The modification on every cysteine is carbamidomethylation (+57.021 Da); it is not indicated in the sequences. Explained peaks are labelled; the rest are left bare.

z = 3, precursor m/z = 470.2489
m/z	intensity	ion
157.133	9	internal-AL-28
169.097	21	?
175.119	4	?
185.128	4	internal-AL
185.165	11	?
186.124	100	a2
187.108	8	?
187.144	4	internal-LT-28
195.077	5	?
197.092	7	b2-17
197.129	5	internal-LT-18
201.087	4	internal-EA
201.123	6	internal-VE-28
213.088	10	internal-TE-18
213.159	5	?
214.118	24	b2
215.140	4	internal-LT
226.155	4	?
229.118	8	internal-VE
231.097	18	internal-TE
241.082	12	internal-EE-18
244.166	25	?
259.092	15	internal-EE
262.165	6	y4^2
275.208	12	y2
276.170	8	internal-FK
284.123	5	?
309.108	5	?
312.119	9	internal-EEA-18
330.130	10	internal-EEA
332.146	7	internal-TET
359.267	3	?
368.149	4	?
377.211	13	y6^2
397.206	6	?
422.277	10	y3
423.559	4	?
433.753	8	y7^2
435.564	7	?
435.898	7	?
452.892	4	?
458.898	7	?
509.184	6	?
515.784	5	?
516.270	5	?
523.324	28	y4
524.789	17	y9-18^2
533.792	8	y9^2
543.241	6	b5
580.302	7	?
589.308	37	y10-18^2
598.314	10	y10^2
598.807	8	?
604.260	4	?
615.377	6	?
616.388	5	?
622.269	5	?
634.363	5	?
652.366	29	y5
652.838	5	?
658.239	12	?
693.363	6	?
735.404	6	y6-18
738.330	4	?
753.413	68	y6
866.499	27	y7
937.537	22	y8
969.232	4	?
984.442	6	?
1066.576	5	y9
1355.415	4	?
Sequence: NVEEALTETFKK
Confidence in the match: 0.99
PTMs: none
Formula: C62H101N15O22
Share of listed intensity explained: 71%
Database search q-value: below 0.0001
Protein match: Adhesion B (yfeA, O66870)
Location: 129-140
Taxon: Aquifex aeolicus
Precursor neutral mass: 1407.725 Da

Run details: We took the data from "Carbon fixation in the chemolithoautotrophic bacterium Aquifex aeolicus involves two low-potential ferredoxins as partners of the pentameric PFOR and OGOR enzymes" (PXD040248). The analysed material came from Aquifex aeolicus. Digestion: trypsin. Tandem mass spectra were obtained on Q Exactive by means of HCD fragmentation.